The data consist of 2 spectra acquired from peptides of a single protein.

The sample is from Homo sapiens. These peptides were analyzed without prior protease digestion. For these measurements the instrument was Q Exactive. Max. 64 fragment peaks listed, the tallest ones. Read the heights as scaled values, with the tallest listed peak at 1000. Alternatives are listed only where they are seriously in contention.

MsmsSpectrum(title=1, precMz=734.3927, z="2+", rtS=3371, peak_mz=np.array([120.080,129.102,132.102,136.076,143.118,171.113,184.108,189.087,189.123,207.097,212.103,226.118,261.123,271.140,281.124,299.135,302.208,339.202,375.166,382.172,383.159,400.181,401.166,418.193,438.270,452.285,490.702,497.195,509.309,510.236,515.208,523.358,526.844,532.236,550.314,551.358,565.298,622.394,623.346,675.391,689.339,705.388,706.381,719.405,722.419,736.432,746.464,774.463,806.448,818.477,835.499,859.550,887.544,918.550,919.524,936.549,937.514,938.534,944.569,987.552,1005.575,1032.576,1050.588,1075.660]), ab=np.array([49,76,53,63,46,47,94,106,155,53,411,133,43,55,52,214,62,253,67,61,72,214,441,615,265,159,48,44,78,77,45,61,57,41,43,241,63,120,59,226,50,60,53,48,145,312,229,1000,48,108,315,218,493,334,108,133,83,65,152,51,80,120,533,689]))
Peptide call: IPQLVANVTNPNST
Estimated probability: 99%
Fragment assignments: 207.097: y2 | 418.193: y4 | 532.236: y5 | 339.202: b3 | 452.285: b4 | 551.358: b5 | 622.394: b6 | 736.432: b7 | 835.499: b8 | 936.549: b9 | 1050.588: b10 | 189.087: y2-H2O | 400.181: y4-H2O | 401.166: y4-NH3 | 515.208: y5-NH3 | 719.405: b7-NH3 | 818.477: b8-NH3 | 918.550: b9-H2O | 919.524: b9-NH3 | 1032.576: b10-H2O | 523.358: a5 | 143.118: int. VA-CO | 171.113: int. VA | 184.108: int. NP-CO | 212.103: int. NP | 226.118: int. PQ | 281.124: int. PNS-H2O | 299.135: int. PNS | 438.270: int. PQLV | 509.309: int. PQLVA | 623.346: int. PQLVAN

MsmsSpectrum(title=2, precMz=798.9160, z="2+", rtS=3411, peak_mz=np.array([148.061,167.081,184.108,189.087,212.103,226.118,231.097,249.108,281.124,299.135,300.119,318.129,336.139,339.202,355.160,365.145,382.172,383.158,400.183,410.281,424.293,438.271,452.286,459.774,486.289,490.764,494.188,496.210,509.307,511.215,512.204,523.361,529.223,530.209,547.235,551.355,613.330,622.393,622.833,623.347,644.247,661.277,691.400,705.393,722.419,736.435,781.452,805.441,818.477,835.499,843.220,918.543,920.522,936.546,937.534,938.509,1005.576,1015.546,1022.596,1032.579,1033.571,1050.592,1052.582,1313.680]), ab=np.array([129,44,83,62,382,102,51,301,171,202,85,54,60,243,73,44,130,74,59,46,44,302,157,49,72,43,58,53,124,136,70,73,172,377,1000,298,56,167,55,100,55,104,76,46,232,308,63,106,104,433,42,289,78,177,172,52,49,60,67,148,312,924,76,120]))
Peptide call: IPQLVANVTNPNSTE
Estimated probability: 99%
Fragment assignments: 148.061: y1 | 249.108: y2 | 336.139: y3 | 547.235: y5 | 661.277: y6 | 339.202: b3 | 452.286: b4 | 551.355: b5 | 622.393: b6 | 736.435: b7 | 835.499: b8 | 936.546: b9 | 1050.592: b10 | 231.097: y2-H2O | 318.129: y3-H2O | 529.223: y5-H2O | 530.209: y5-NH3 | 644.247: y6-NH3 | 818.477: b8-NH3 | 918.543: b9-H2O | 1032.579: b10-H2O | 1033.571: b10-NH3 | 424.293: a4 | 523.361: a5 | 1022.596: a10 | 184.108: int. NP-CO | 189.087: int. ST | 212.103: int. NP | 226.118: int. PQ | 281.124: int. PNS-H2O | 299.135: int. PNS | 400.183: int. PNST | 438.271: int. PQLV | 509.307: int. PQLVA | 623.347: int. PQLVAN

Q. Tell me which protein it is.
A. Importin subunit beta-1 (KPNB1, Q14974).

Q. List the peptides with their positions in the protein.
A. IPQLVANVTNPNST (130-143), IPQLVANVTNPNSTE (130-144).

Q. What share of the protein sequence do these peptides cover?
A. 15 of 876 residues covered (2%).